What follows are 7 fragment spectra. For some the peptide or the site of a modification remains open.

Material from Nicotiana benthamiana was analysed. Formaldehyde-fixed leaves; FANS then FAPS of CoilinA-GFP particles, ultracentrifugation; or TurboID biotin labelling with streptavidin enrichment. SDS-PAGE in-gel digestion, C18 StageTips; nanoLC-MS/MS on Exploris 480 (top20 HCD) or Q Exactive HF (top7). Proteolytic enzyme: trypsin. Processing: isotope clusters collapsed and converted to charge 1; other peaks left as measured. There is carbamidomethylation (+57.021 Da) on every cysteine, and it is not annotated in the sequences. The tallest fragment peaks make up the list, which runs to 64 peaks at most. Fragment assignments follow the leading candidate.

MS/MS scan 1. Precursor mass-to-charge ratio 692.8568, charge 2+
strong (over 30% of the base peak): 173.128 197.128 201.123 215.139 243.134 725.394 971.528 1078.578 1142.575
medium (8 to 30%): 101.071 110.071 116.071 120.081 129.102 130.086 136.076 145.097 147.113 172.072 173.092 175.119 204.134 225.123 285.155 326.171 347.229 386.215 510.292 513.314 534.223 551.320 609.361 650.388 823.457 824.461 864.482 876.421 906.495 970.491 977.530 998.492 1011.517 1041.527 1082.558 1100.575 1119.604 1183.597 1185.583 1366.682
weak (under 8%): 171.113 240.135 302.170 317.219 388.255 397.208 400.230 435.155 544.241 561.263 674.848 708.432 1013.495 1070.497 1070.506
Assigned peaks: 175.12 y1, 386.22 y3, 876.42 y7, 1070.51 y9, 1183.60 y10, 201.12 b2, 998.49 b9, 173.13 a2, 110.07 imm. H, 120.08 imm. F
Best candidate: SLIGHFDLDPNR with an M+1 precursor
Posterior probability: 75%

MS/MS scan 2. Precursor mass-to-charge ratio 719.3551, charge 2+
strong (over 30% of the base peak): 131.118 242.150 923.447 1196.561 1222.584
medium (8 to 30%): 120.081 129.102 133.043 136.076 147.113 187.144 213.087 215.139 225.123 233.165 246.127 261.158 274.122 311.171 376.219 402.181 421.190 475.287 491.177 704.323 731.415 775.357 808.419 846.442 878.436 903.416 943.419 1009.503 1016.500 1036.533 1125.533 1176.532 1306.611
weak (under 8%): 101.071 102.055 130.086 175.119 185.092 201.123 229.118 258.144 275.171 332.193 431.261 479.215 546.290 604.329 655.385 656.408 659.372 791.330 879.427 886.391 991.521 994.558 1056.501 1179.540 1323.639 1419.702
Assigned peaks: 175.12 y1, 704.32 y6, 775.36 y7, 903.42 y8, 1016.50 y9, 1176.53 y10, 261.16 b2, 421.19 b3, 886.39 y8-NH3, 233.17 a2, 101.07 imm. Q, 102.06 imm. E, 120.08 imm. F, 133.04 imm. C(cam)
Best candidate: FLCLQAEEAAER with an M+1 precursor
Posterior probability: 45%
Runners-up: FLCIQAEEAAER with an M+1 precursor (45%)
The I/L forms fit the peaks equally well.

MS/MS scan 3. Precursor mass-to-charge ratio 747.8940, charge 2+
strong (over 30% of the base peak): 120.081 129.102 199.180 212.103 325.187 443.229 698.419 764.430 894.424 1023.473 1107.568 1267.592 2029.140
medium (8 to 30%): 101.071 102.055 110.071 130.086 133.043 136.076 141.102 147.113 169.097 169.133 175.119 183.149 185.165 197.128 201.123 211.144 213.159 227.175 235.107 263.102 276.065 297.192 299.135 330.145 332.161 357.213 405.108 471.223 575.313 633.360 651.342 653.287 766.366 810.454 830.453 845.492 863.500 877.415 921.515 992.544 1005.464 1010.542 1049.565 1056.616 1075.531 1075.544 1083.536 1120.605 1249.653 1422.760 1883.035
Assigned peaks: 175.12 y1, 651.34 y5, 764.43 y6, 863.50 y7, 992.54 y8, 1107.57 y9, 1267.59 y10, 227.18 b2, 845.49 y7-H2O, 199.18 a2, 405.11 internal CDE, 102.06 imm. E, 120.08 imm. F, 133.04 imm. C(cam)
Best candidate: ILCDEVLSEIFR with an M+1 precursor
Posterior probability: 90%
Mods: only the fixed ones; Calculated mass: 1492.7596 Da; Order not fixed by the main ion series: S8-F11

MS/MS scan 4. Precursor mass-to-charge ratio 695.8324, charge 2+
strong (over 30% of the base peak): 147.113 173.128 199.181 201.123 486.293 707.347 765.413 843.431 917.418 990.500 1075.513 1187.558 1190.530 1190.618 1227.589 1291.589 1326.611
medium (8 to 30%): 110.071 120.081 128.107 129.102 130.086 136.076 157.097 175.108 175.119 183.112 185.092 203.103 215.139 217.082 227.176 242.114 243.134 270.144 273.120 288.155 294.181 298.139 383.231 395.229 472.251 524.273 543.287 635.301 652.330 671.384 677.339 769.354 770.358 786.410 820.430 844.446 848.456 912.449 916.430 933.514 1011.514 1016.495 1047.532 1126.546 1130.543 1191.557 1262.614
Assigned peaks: 147.11 y1, 294.18 y2, 395.23 y3, 524.27 y4, 652.33 y5, 765.41 y6, 912.45 y7, 1075.51 y8, 1190.53 y9, 1291.59 y10, 201.12 b2, 129.10 y1-H2O, 130.09 y1-NH3, 635.30 y5-NH3, 848.46 y7-CH4SO, 1011.51 y8-CH4SO, 1126.55 y9-CH4SO, 1227.59 y10-CH4SO, 183.11 b2-H2O, 298.14 b3-H2O, 173.13 a2, 288.16 a3, 120.08 imm. F, 136.08 imm. Y
Best candidate: VTDYM(ox)LQETFK
Posterior probability: 99%
Mods: oxidation on M5; Calculated mass: 1389.6486 Da; Termini: one end was not made by the enzyme; Order not fixed by the main ion series: none

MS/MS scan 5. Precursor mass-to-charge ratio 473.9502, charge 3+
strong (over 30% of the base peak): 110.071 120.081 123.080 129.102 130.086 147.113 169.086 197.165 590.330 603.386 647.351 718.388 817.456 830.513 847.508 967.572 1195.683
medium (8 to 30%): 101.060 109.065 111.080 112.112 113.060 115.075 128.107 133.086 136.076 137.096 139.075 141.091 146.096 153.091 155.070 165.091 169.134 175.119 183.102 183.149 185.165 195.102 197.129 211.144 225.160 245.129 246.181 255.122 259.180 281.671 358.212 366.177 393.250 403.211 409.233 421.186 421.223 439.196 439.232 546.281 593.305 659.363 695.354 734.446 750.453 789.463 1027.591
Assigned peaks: 147.11 y1, 246.18 y2, 393.25 y3, 197.13 y3^2+, 603.39 y5, 830.51 y8, 967.57 y9, 1195.68 y11, 225.16 b2, 590.33 b5, 647.35 b6, 718.39 b7, 817.46 b8, 409.23 b8^2+, 1027.59 b10, 129.10 y1-H2O, 130.09 y1-NH3, 197.17 a2, 789.46 a8, 183.15 internal PI-CO, 211.14 internal PI, 358.21 internal PIF, 366.18 internal IDH, 110.07 imm. H, 120.08 imm. F
Best candidate: (+26)-VVIDHGAVPIFVK
Posterior probability: 85%
Mods: an acetaldehyde adduct on the N-terminus; Calculated mass: 1418.8286 Da; Order not fixed by the main ion series: V1-V2, I3-D4, P9-I10

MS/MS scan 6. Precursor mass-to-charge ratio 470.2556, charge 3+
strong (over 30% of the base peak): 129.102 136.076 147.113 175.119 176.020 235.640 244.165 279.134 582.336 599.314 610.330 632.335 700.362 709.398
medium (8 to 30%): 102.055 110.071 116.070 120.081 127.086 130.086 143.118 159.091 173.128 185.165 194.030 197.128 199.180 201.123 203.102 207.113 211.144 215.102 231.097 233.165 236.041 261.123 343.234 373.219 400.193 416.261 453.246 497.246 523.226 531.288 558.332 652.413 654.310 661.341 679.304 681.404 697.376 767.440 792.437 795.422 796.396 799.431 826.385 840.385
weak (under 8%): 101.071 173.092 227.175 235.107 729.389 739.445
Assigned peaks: none made
Best candidate: not identified

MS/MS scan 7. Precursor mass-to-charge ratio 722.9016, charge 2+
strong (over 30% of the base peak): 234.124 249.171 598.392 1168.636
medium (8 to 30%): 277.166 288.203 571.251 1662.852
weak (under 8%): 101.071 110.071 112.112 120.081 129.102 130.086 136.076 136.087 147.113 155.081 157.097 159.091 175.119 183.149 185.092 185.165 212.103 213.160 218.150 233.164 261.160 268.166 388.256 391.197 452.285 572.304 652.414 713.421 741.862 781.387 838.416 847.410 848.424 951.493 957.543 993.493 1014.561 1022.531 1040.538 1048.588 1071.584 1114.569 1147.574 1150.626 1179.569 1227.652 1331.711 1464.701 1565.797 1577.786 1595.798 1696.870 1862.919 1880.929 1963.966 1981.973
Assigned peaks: 147.11 y1, 218.15 y2, 388.26 y4, 598.39 y6, 713.42 y7, 957.54 y9, 1014.56 y10, 1071.58 y11, 1168.64 y12, 277.17 b2, 847.41 b8, 1114.57 b11, 1227.65 b12, 129.10 y1-H2O, 130.09 y1-NH3, 1150.63 y12-H2O, 112.11 a1, 249.17 a2, 155.08 internal PG, 212.10 internal PGG, 268.17 internal PLG, 452.29 internal PLGLA, 571.25 internal PGGPFD, 110.07 imm. H, 120.08 imm. F
Best candidate: (+26)-LHPGGPFDPLGLAK
Posterior probability: 80%